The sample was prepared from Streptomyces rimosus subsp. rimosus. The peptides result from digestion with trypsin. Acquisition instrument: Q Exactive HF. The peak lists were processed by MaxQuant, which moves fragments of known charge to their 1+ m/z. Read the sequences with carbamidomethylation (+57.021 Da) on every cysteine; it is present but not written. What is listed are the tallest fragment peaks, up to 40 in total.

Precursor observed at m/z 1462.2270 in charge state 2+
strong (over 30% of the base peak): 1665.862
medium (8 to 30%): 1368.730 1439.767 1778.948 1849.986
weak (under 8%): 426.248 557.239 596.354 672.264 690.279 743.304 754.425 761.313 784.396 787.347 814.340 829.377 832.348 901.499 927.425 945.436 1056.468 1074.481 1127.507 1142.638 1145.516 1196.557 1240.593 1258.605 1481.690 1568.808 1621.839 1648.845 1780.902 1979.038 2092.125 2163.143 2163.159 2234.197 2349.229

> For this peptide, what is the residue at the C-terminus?
Arginine (R).

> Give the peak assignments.
557.239  b6-H2O
596.354  y6
672.264  b7-H2O
690.279  b7
743.304  b8-H2O
754.425  y8
761.313  b8
814.340  b9-H2O
832.348  b9
901.499  y9
927.425  b10-H2O
945.436  b10
1056.468  b11-H2O
1074.481  b11
1127.507  b12-H2O
1142.638  y11
1145.516  b12
1240.593  b13-H2O
1258.605  b13
1368.730  y13
1439.767  y14
1568.808  y15
1648.845  y16-NH3
1665.862  y16
1778.948  y17
1849.986  y18
1979.038  y19
2092.125  y20
2163.143  y21
2234.197  y22
2349.229  y23

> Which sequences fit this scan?
- GTGDMLDAALEALPEAPEQLFGTPLGGPR (firm)